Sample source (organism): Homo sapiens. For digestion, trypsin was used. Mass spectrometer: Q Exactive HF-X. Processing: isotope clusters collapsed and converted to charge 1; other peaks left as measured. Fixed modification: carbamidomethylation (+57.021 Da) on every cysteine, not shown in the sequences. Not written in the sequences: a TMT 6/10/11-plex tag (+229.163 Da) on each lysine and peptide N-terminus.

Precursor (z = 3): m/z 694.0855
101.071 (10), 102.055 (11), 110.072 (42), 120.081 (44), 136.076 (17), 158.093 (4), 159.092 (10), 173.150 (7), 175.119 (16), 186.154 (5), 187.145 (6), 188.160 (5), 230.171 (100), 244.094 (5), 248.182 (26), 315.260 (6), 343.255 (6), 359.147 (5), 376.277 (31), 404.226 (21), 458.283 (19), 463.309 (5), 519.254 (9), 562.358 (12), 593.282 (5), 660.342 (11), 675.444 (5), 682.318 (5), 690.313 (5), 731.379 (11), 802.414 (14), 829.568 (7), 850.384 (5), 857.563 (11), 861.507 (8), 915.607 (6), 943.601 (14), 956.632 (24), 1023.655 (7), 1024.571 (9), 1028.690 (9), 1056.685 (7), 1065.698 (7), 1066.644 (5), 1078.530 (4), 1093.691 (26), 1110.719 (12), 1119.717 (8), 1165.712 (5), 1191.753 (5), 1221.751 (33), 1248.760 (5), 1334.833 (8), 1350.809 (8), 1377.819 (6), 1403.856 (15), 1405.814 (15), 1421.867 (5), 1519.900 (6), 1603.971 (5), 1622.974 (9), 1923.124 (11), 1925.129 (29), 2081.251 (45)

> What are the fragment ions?
101.071 → immonium Q
102.055 → immonium E
136.076 → immonium Y
159.092 → immonium W
230.171 → whole tag
315.260 → a1
343.255 → b1
376.277 → y1
458.283 → b2
562.358 → y2
675.444 → y3
861.507 → y5
915.607 → a4
943.601 → b4
1024.571 → y6
1028.690 → a5
1056.685 → b5
1377.819 → a8
1405.814 → b8
1622.974 → y9

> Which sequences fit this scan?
{"IDQKIYGELWK": "secure, 99%"}

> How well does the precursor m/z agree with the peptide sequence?
A theoretical m/z of 694.0852 puts the error at +0.5 ppm.

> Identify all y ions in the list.
y1, y2, y3, y5, y6 and y9.